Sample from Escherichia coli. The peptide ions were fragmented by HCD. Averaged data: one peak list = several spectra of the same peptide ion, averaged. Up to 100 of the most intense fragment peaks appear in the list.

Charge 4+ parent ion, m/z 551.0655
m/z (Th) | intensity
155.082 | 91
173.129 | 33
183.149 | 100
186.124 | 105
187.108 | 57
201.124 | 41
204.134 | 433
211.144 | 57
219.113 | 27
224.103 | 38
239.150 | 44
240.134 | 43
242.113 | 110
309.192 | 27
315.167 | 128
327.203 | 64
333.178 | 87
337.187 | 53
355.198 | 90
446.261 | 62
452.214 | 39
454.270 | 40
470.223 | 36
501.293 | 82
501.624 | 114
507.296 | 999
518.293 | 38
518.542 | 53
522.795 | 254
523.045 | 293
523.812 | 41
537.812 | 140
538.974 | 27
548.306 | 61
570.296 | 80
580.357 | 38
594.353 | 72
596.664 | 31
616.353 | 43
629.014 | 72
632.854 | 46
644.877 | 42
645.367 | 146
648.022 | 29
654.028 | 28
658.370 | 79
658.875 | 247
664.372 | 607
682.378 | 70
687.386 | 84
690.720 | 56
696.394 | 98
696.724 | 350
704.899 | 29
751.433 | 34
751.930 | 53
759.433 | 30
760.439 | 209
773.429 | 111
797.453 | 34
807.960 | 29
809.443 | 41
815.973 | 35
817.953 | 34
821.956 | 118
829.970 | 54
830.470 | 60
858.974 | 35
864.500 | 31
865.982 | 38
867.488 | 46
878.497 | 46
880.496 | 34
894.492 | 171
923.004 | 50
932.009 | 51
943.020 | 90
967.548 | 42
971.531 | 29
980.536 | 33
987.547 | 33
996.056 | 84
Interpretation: LPGSLVDVRPVRDTLHLEGK
P(correct): 99%
Modified residues: none | Calculated mass: 2200.2328 Da | Intensity explained: 63% | Backbone bonds with an ion: 12 of 19 | Protein match: Small ribosomal subunit protein bS1 (rpsA, P0AG67) | Protein positions: 131-150
Peak annotations:
155.082: PG internal
173.129: SL-28 internal
183.149: a2
186.124: y2-18
187.108: y2-17
201.124: SL internal
204.134: y2
211.144: b2
224.103: PGS-18 internal
242.113: PGS internal
315.167: y3-18
327.203: a4
333.178: y3
337.187: b4-18
355.198: b4
446.261: y4
454.270: PGSLV internal
507.296: y13^3
522.795: y19^4
523.045: y19^4 M+1
616.353: y16^3
632.854: y11^2
664.372: y18^3
682.378: b7
696.724: y19^3
751.433: y13-18^2
751.930: y13-17^2
760.439: y13^2
797.453: y7
809.443: y14-17^2
817.953: y14^2
858.974: y15-17^2
867.488: y15^2
878.497: b16^2
967.548: y17^2
987.547: y18-17^2
996.056: y18^2